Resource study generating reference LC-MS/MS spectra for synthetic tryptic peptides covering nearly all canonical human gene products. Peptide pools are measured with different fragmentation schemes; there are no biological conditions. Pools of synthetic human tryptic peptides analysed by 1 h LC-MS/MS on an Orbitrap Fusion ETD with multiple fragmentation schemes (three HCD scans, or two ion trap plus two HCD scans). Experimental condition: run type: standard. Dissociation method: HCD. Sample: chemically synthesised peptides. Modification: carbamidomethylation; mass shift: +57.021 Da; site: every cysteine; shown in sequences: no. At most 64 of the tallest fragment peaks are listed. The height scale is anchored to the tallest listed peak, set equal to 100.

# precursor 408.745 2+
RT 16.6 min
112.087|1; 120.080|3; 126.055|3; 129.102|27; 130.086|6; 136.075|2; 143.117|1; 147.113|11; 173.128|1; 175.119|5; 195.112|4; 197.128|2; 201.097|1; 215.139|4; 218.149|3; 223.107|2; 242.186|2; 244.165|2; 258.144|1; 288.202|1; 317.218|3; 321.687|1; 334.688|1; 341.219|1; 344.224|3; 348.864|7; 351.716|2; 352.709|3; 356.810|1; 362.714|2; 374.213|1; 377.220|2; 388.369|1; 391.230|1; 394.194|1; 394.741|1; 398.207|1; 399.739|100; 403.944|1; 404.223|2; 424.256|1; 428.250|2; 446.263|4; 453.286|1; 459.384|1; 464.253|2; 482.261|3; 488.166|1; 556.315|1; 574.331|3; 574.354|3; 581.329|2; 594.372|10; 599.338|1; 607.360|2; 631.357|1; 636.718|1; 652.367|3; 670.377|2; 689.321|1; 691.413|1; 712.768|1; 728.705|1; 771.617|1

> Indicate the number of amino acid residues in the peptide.
7 residues.

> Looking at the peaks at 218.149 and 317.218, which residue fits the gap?
The difference is 99.069, which corresponds to valine (V), residue mass 99.068.

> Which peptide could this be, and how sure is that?
ELKEVAK
ID confidence: very strong

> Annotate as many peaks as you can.
147.113 -> y1, 218.149 -> y2, 317.218 -> y3, 446.263 -> y4, 574.354 -> y5, 344.224 -> y6²⁺, 599.338 -> b5, 670.377 -> b6, 129.102 -> y1-H2O, 130.086 -> y1-NH3, 428.250 -> y4-H2O, 482.261 -> b4-H2O, 581.329 -> b5-H2O, 652.367 -> b6-H2O, 215.139 -> a2, 399.739 -> prec-H2O²⁺, 242.186 -> internal LK, 258.144 -> internal KE

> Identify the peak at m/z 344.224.
m/z 344.224 is assigned as y6²⁺, that is, the last 6 residues (LKEVAK), charge 2+.

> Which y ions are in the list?
y1, y2, y3, y4, y5 and y6.

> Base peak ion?
The peak at m/z 399.739 comes from prec-H2O²⁺, that is, the whole peptide after loss of water.